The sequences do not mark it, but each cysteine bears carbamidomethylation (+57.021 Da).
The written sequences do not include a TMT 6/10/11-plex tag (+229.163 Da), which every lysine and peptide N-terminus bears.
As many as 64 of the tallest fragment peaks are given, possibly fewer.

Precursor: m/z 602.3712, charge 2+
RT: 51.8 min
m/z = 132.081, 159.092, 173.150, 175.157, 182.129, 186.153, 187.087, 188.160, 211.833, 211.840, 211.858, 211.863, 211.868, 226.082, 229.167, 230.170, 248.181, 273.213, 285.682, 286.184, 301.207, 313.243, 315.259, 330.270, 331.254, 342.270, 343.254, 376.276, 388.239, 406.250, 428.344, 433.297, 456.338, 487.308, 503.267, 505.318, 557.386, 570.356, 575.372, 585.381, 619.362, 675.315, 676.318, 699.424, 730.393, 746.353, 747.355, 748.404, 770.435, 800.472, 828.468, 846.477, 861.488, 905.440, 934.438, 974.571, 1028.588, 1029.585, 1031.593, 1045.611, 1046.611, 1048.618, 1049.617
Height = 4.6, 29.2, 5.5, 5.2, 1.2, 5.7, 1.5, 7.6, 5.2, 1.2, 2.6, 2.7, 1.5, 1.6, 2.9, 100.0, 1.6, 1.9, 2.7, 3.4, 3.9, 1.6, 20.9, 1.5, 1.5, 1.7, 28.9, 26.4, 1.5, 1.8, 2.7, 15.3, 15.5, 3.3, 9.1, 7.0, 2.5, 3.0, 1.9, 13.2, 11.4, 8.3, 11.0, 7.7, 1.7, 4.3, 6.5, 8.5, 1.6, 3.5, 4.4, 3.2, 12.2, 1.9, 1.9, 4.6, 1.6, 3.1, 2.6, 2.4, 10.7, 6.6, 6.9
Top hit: LIEAGDK, 0.75
Precursor neutral mass: 1202.728 Da
Fragment ions: 230.170 (cleaved tag), 315.259 (a1), 343.254 (b1), 376.276 (y1), 428.344 (a2), 456.338 (b2), 557.386 (a3), 585.381 (b3), 619.362 (y4), 730.393 (y5-H2O), 748.404 (y5), 800.472 (a6), 828.468 (b6), 861.488 (y6)

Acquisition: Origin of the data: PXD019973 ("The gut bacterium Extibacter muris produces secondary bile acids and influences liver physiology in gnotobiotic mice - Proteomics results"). Source organism: Mus musculus. Liver lysed in urea/CHAPS buffer, desalted, TMT-10-plex labelled; nano-UPLC (C18, 150 min gradient) on Q Exactive HF; search against mouse UniProt in ProteomeDiscoverer 2.2. Peptides were produced with trypsin as the protease. MS instrument: Q Exactive HF.